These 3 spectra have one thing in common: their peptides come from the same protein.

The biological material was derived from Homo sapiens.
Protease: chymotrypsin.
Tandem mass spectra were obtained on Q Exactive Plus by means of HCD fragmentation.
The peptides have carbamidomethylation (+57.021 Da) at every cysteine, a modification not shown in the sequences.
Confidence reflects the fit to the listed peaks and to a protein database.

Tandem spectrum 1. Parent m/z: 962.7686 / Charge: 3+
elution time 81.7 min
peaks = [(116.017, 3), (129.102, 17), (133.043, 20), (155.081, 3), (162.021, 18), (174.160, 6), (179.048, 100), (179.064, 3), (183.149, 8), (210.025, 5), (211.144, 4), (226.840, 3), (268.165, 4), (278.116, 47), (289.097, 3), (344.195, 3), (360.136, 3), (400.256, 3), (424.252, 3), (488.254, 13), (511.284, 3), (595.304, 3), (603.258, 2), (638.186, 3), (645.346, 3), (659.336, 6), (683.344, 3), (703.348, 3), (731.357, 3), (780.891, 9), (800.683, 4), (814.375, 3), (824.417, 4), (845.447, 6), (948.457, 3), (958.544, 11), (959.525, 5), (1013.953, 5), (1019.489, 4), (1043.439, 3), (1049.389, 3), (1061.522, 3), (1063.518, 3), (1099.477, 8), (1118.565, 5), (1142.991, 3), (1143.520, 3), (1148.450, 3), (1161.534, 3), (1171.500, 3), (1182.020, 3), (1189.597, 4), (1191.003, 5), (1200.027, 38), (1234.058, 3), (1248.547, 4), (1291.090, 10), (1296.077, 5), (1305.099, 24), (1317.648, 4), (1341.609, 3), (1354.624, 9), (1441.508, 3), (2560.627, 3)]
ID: GTKIKDAMICAGASGVSSCMGDSGGPLVC
Estimated confidence: 99%
Other candidates: nothing close
Peak annotations: 133.043 (imm. C(cam)) | 155.081 (internal GP) | 179.048 (y1) | 183.149 (internal PL-CO) | 211.144 (internal PL) | 268.165 (internal GPL) | 278.116 (y2) | 289.097 (internal CAG) | 400.256 (b4) | 488.254 (y4) | 595.304 (b11++) | 659.336 (b13++) | 731.357 (b15++) | 780.891 (b16++) | 824.417 (b17++) | 845.447 (b8) | 958.544 (b9) | 1099.477 (b22++) | 1118.565 (b10) | 1142.991 (b23++) | 1171.500 (b24++) | 1189.597 (b11) | 1191.003 (b25-H2O++) | 1200.027 (b25++) | 1248.547 (b26++) | 1296.077 (b27-H2O++) | 1305.099 (b27++) | 1317.648 (b13) | 1354.624 (b28++)

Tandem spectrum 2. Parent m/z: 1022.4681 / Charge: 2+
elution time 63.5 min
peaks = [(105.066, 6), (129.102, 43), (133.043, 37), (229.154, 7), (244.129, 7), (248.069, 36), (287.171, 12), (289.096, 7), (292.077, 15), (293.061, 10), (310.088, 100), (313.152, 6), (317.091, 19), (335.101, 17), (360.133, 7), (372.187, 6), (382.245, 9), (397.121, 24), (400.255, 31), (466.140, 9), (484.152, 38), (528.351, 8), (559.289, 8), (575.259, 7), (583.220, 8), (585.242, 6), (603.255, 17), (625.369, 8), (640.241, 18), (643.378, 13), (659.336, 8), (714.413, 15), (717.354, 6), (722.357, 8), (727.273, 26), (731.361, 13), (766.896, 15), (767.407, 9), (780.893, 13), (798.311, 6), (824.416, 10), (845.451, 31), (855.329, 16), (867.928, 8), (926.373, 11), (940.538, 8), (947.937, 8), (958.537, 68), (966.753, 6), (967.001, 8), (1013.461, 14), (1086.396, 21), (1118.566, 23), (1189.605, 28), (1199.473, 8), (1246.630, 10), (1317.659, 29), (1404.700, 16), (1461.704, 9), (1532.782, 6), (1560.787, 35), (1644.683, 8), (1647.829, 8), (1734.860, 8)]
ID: GTKIKDAMICAGASGVSSCM
Estimated confidence: 99%
Other candidates: nothing close
Peak annotations: 133.043 (imm. C(cam)) | 244.129 (internal KD) | 248.069 (internal SC) | 287.171 (b3) | 289.096 (internal CAG) | 292.077 (y2-H2O) | 310.088 (y2) | 317.091 (internal SSC-H2O) | 335.101 (internal SSC) | 360.133 (internal CAGA) | 382.245 (b4-H2O) | 397.121 (y3) | 400.255 (b4) | 466.140 (y4-H2O) | 484.152 (y4) | 528.351 (b5) | 583.220 (y5) | 625.369 (b6-H2O) | 640.241 (y6) | 643.378 (b6) | 659.336 (b13++) | 714.413 (b7) | 722.357 (b15-H2O++) | 727.273 (y7) | 731.361 (b15++) | 780.893 (b16++) | 798.311 (y8) | 824.416 (b17++) | 845.451 (b8) | 855.329 (y9) | 867.928 (b18++) | 926.373 (y10) | 940.538 (b9-H2O) | 947.937 (b19++) | 958.537 (b9) | 1013.461 (precursor-H2O++) | 1086.396 (y11) | 1118.566 (b10) | 1189.605 (b11) | 1199.473 (y12) | 1246.630 (b12) | 1317.659 (b13) | 1404.700 (b14) | 1461.704 (b15) | 1532.782 (a16) | 1560.787 (b16) | 1644.683 (y16) | 1647.829 (b17) | 1734.860 (b18)

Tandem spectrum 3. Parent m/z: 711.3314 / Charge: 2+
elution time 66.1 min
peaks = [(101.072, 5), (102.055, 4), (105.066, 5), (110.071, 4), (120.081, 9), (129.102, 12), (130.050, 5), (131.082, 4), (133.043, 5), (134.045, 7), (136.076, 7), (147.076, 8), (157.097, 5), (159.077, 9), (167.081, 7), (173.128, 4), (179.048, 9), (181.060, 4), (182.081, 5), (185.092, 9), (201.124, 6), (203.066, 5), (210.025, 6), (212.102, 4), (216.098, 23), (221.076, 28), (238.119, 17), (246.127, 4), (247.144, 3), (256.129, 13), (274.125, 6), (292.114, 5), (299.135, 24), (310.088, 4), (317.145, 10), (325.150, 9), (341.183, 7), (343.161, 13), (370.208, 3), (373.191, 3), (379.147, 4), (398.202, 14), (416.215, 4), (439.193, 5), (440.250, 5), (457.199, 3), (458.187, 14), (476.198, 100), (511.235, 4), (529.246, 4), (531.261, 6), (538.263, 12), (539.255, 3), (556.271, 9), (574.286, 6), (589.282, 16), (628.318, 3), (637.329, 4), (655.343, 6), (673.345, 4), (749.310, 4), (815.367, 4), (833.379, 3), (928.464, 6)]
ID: SQTVSAVCLPSASD
Estimated confidence: 99%
Other candidates: nothing close
Peak annotations: 101.072 (imm. Q) | 131.082 (internal SA-CO) | 133.043 (imm. C(cam)) | 134.045 (y1) | 157.097 (internal PS-CO) | 159.077 (internal SA) | 167.081 (internal PS-H2O) | 173.128 (internal TV-CO) | 185.092 (internal PS) | 201.124 (internal TV) | 203.066 (y2-H2O) | 216.098 (b2) | 221.076 (y2) | 238.119 (internal PSA-H2O) | 256.129 (internal PSA) | 292.114 (y3) | 299.135 (b3-H2O) | 317.145 (b3) | 343.161 (internal PSAS) | 373.191 (internal VCL) | 379.147 (y4) | 398.202 (b4-H2O) | 416.215 (b4) | 458.187 (y5-H2O) | 476.198 (y5) | 556.271 (b6-H2O) | 574.286 (b6) | 589.282 (y6) | 655.343 (b7-H2O) | 673.345 (b7) | 749.310 (y7) | 815.367 (b8-H2O) | 833.379 (b8)

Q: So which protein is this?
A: Chymotrypsinogen A (P00766, Bos taurus).

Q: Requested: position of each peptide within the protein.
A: SQTVSAVCLPSASD (115-128), GTKIKDAMICAGASGVSSCM (173-192), GTKIKDAMICAGASGVSSCMGDSGGPLVC (173-201).

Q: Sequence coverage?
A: 43/245 residues (18%).